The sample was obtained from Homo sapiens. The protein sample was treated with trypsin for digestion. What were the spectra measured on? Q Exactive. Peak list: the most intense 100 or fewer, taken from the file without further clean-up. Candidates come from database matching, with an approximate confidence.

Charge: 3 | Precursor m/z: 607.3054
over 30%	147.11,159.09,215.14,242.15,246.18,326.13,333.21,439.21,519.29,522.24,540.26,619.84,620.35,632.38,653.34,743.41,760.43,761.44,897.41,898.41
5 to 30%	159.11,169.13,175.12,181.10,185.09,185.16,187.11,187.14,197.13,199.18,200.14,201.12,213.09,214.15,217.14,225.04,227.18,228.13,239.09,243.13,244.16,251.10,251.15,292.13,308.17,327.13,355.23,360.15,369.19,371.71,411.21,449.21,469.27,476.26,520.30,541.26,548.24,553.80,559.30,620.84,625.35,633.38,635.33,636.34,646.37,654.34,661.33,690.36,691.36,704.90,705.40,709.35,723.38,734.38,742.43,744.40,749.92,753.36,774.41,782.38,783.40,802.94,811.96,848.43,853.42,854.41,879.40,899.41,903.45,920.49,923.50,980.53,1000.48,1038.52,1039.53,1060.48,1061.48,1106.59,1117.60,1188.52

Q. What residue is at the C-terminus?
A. It is lysine (K).

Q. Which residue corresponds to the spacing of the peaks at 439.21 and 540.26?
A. Difference 101.05, in line with threonine (T) (residue mass 101.05).

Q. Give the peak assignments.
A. 147.11 is y1; 159.09 is immonium W; 159.11 is internal SV-CO; 187.11 is internal SV; 187.14 is internal LT-CO; 197.13 is internal LT-H2O; 214.15 is internal QI-CO; 215.14 is internal LT; 242.15 is internal QI; 243.13 is internal LE; 246.18 is y2; 251.15 is internal HL; 292.13 is internal YQ; 308.17 is internal GHL; 326.13 is b3; 327.13 is b3 isotope; 333.21 is y3; 371.71 is y6-H2O 2+; 439.21 is b4; 449.21 is b8 2+; 519.29 is y4; 522.24 is b5-H2O; 540.26 is b5; 541.26 is b5 isotope; 625.35 is a6; 632.38 is y5; 633.38 is y5 isotope; 635.33 is b6-H2O; 636.34 is b6-H2O isotope; 653.34 is b6; 654.34 is b6 isotope; 742.43 is y6-H2O; 743.41 is y6-NH3; 760.43 is y6; 761.44 is y6 isotope; 782.38 is b7; 879.40 is b8-H2O; 897.41 is b8; 898.41 is b8 isotope; 899.41 is b8 2nd isotope; 923.50 is y7; 1038.52 is y8; 1039.53 is y8 isotope; 1060.48 is b9; 1061.48 is b9 isotope; 1188.52 is b10

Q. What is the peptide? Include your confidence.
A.
* MGHLTLEDYQIWSVK, very strong, 99%

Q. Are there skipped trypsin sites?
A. The peptide contains none.

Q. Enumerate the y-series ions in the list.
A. y1, y2, y3, y4, y5, y6, y7 and y8.